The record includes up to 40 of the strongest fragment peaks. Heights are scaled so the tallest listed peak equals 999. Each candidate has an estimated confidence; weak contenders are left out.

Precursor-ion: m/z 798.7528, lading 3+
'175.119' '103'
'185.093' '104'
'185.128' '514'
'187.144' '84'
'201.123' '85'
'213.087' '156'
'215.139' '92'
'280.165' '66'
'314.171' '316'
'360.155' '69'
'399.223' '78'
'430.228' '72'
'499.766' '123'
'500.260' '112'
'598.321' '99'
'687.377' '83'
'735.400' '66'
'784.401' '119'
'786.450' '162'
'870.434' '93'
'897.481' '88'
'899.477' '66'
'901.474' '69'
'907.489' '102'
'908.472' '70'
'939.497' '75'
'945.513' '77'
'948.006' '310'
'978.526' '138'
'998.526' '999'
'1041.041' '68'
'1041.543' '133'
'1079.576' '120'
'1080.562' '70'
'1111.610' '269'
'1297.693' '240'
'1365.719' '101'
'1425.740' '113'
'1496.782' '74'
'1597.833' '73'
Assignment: ALEWPSLTAQWLPDVTRPEGK 99%
PTMs: none | Molecular formula: C110H168N28O32 | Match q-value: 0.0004 | Organism: Mus musculus
What each peak is:
int PS: 185.09
b2: 185.13
int LT-CO: 187.14
int SL: 201.12
int PD: 213.09
int LT: 215.14
b3: 314.17
int PSLT: 399.22
y4: 430.23
y9(2+): 499.77
int PSLTAQ: 598.32
y6: 687.38
y7: 786.45
y16(2+): 899.48
y8: 901.47
y17-NH3(2+): 939.50
y17(2+): 948.01
y9: 998.53
y18(2+): 1041.04
y18(2+) M+1: 1041.54
y10: 1111.61
y11: 1297.69
y12: 1425.74
y13: 1496.78
y14: 1597.83

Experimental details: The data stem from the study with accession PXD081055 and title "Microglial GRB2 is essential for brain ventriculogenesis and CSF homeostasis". The sample was sourced from Mus musculus. Recorded for this sample: material: whole brain; genotype: wild type (Grb2 fl/fl control). enzyme=trypsin. Which instrument and fragmentation? Q Exactive Plus and HCD.